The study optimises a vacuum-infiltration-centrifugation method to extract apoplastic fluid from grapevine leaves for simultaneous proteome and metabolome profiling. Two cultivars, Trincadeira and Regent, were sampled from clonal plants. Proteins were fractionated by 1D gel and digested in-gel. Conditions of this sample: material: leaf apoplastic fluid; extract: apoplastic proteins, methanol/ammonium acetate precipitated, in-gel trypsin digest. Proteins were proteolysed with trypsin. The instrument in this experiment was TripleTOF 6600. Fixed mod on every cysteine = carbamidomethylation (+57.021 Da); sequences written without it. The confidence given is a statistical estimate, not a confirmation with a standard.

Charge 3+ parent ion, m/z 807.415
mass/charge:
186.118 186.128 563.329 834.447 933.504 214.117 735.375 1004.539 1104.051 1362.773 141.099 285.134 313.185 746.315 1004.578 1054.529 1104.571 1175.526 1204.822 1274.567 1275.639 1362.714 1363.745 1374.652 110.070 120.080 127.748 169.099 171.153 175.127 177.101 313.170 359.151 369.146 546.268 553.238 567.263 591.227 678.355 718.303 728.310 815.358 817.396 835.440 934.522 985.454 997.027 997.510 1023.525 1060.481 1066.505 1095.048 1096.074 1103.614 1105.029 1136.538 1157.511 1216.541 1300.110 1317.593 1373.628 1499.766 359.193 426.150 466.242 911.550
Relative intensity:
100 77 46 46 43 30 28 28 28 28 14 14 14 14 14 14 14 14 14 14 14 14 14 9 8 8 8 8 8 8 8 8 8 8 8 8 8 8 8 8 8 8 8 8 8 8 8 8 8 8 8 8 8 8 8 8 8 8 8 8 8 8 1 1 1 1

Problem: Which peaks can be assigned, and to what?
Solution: 186.128 [a2], 563.329 [y5], 834.447 [y8], 933.504 [y9], 214.117 [b2], 735.375 [y7], 1004.539 [y10], 1104.051 [y22(2+)], 285.134 [internal-FH], 313.185 [b3], 1054.529 [y21(2+)], 1362.714 [y14], 110.070 [Imm-H], 120.080 [Imm-F], 359.151 [internal-VDGS], 678.355 [y6], 817.396 [y8-NH3], 835.440 [y8 13C], 934.522 [y9 13C], 997.027 [y20(2+)], 1095.048 [y22-H2O(2+)], 1103.614 [y11], 1216.541 [b12], 1317.593 [b13], 1499.766 [y15], 359.193 [y7-H2O(2+)]

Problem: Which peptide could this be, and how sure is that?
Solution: NVVDGSTTFHSATVAVVGDGFLAR
Confidence: confident, 99%

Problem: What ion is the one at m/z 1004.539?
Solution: Ion y10 is the peak at m/z 1004.539: the last 10 residues (AVVGDGFLAR), charge 1+.